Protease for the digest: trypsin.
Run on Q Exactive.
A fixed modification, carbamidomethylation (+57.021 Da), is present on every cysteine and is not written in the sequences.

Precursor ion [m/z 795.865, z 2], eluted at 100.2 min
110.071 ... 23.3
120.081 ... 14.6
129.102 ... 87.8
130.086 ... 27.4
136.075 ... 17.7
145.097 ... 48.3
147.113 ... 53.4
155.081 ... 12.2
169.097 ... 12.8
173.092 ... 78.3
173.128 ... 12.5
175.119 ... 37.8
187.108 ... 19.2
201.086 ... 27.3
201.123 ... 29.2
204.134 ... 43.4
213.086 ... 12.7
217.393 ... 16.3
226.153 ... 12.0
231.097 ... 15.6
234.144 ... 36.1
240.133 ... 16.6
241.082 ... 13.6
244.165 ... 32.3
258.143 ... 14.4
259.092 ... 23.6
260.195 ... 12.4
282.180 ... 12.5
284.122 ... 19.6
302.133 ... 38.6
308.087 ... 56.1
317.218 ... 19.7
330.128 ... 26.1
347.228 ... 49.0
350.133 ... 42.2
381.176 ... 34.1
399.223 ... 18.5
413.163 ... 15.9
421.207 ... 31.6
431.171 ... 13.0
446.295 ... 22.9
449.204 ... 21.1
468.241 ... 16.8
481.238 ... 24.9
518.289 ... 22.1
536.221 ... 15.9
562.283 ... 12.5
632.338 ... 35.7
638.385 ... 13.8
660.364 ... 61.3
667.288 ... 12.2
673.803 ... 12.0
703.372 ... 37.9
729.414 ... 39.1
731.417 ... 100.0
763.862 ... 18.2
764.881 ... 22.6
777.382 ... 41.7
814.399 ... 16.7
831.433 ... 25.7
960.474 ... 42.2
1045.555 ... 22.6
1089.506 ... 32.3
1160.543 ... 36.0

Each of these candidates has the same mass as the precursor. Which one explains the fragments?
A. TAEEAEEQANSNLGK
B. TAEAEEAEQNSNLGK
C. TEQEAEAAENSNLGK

A, peptide TAEEAEEQANSNLGK. Matched b and y ions stand at 13 for A, 9 for B and 6 for C.

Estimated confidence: 99%
Ions assigned: 147.113 y1, 204.134 y2, 317.218 y3, 518.289 y5, 632.338 y6, 703.372 y7, 831.433 y8, 960.474 y9, 1089.506 y10, 1160.543 y11, 173.092 b2, 302.133 b3, 431.171 b4, 129.102 y1-H2O, 130.086 y1-NH3, 187.108 y2-NH3, 814.399 y8-NH3, 155.081 b2-H2O, 284.122 b3-H2O, 413.163 b4-H2O, 145.097 a2, 330.128 internal AEE